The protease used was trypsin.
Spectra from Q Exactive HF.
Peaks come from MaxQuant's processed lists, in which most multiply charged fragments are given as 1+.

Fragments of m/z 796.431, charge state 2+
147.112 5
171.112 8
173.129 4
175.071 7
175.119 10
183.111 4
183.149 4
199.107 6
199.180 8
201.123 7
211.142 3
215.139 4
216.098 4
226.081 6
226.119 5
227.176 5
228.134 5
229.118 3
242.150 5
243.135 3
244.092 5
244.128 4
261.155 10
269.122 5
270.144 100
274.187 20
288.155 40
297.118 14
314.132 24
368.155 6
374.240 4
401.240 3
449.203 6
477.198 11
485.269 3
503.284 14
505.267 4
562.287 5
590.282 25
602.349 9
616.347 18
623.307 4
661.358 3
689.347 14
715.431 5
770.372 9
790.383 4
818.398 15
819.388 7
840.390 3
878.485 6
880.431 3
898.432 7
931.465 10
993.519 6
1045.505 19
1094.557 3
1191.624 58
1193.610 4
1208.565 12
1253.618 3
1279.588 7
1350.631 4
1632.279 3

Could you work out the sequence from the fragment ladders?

From precursor m/z 796.431 and charge 2+, the neutral mass comes to 1590.847 Da.

y series read C-terminus first; origin at water plus a proton (19.018):
y1 147.112: +128.094 = K
y2 261.155: +114.043 = N
y3 374.240: +113.085 = L/I
y4 503.284: +129.044 = E
y5 602.349: +99.065 = V
y6 715.431: +113.082 = L/I
y7 878.485: +163.054 = Y
y8 993.519: +115.034 = D
y9 1094.557: +101.038 = T
y10 1191.624: +97.067 = P
From the end of the y ladder to the whole peptide (MH+): 400.23 = a gap (residues unknown)

Starting from a proton (1.007), the b series reads from the N-terminus:
b2 175.071: +174.064 = a mass that would fit A + C, or S + S
b3 288.155: +113.084 = L/I
b4 401.240: +113.085 = L/I

Putting the steps together: [gap 174.064]LLPTDYLVELNK. This is not a full sequence. Mass does not tell L from I, so L stands for either.

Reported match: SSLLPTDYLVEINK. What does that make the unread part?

- SS: calculated 174.064, observed 174.064
The peptide's calculated mass is 1590.850 Da.

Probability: 0.99
Peaks accounted for:
- y1, 147.112
- y2, 261.155
- y3, 374.240
- y4, 503.284
- y5, 602.349
- y6, 715.431
- y7, 878.485
- y8, 993.519
- y9, 1094.557
- y10, 1191.624
- b2, 175.071
- b3, 288.155
- b4, 401.240
- y2-NH3, 244.128
- y4-H2O, 485.269
- b3-H2O, 270.144
- internal PT-CO, 171.112
- internal SL-CO, 173.129
- internal SL-H2O, 183.111
- internal LP-CO, 183.149
- internal PT, 199.107
- internal LL-CO, 199.180
- internal SL, 201.123
- internal LP, 211.142
- internal EI-CO, 215.139
- internal LL, 227.176
- internal IN, 228.134
- internal VE, 229.118
- internal EI, 243.135
- internal PTD, 314.132
- internal PTDY, 477.198
- internal YLVE, 505.267
- internal PTDYL, 590.282
- internal PTDYLV, 689.347